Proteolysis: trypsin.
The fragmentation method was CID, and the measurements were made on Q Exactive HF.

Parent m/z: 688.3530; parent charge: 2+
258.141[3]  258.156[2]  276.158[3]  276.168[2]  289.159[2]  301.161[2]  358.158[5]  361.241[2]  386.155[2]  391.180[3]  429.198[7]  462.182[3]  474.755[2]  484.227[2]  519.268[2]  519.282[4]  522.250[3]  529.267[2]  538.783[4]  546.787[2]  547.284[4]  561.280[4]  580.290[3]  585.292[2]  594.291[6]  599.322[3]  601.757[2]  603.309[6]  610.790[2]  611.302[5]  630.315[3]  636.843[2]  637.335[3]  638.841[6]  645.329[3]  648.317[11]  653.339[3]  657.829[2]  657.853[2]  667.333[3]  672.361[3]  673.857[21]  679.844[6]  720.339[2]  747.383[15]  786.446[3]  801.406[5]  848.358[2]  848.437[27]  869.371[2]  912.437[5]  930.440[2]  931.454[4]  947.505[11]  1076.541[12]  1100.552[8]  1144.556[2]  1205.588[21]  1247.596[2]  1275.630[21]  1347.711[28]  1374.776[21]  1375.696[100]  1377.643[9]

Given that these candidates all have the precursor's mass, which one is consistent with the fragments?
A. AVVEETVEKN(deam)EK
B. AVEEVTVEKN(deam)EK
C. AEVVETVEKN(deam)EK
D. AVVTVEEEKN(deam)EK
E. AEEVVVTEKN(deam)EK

Option: B; peptide: AVEEVTVEKN(deam)EK.

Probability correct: 99%
Fragment ions:
m/z 1375.696: prec
m/z 848.437: y7
m/z 1205.588: y10
m/z 747.383: y6
m/z 1076.541: y9
m/z 947.505: y8
m/z 648.317: y5
m/z 1100.552: b10
m/z 429.198: b4
m/z 679.844: prec-17^2
m/z 594.291: y10-18^2
m/z 603.309: y10^2
m/z 611.302: b6-18
m/z 358.158: int(VEE)
m/z 538.783: y9^2
m/z 519.282: y4
m/z 276.158: y2
m/z 391.180: y3
m/z 258.141: y2-18
m/z 630.315: y5-18